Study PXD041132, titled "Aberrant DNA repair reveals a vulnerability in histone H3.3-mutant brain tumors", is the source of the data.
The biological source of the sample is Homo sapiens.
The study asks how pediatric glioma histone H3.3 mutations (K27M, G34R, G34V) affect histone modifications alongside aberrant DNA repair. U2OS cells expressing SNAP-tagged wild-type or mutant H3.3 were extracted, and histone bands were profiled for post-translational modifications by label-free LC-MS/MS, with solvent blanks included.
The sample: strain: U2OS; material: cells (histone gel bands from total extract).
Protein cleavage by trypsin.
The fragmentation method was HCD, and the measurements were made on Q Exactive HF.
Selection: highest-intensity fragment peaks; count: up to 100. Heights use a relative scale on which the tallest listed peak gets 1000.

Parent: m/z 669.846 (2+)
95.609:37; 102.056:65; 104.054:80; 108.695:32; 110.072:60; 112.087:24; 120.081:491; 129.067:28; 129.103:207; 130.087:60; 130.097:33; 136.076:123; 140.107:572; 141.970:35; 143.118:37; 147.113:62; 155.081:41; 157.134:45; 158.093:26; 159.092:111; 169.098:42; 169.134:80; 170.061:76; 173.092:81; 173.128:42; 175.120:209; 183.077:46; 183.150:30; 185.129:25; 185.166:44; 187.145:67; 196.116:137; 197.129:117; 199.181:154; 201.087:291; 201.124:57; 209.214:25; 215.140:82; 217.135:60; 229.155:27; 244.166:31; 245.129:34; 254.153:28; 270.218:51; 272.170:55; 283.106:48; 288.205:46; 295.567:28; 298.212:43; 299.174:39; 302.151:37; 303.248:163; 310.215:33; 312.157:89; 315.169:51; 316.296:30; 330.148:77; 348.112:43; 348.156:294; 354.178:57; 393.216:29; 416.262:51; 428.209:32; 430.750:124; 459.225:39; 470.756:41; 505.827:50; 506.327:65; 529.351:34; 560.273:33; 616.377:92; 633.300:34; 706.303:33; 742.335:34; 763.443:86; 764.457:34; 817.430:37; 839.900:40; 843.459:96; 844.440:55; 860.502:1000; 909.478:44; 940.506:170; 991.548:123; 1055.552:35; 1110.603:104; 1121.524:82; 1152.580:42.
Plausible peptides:
#1 EAFMPFSIGK[+56.0262]R | fairly confident
Modifications: propionylation on K10
Theoretical neutral mass: 1337.6802 Da
Matched intensity: 45%
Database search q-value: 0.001
Protein's organism: Homo sapiens
Order not shown by the fragments: E1-A2, G9-K10
Peaks accounted for:
| m/z | ion |
|---|---|
| 102.06 | a1 |
| 104.05 | M immonium |
| 112.09 | R-NH3 immonium |
| 120.08 | F immonium |
| 158.09 | y1-NH3 |
| 173.09 | a2 |
| 173.13 | internal SI-CO |
| 175.12 | y1 |
| 183.08 | b2-H2O |
| 201.09 | b2 |
| 201.12 | internal SI |
| 217.14 | internal PF-CO |
| 245.13 | internal PF |
| 330.15 | b3-H2O |
| 348.16 | b3 |
| 416.26 | y3 |
| 430.75 | y7(2+) |
| 529.35 | y4 |
| 616.38 | y5 |
| 763.44 | y6 |
| 843.46 | y7-NH3 |
| 860.50 | y7 |
| 991.55 | y8 |